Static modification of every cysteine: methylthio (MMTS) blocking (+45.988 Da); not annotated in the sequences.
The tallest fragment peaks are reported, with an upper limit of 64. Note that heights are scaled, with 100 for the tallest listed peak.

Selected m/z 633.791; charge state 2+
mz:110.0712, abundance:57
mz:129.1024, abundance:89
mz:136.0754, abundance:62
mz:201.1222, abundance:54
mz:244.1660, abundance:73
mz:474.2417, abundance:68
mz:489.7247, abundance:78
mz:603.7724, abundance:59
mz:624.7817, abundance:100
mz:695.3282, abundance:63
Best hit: KPYCNAHYPK - 60%
Fragment assignments: y2 at 244.1660, y1-H2O at 129.1024, precursor-H2O²⁺ at 624.7817, immonium H at 110.0712, immonium Y at 136.0754

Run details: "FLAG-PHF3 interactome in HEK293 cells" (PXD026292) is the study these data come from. Origin (species): Homo sapiens. Sample details: strain: HEK293T; material: cells (anti-FLAG immunoprecipitate); time: 48 h after transfection; extract: glycine eluate, trypsin digest. enzyme=trypsin. Spectra were recorded on Q Exactive using HCD fragmentation.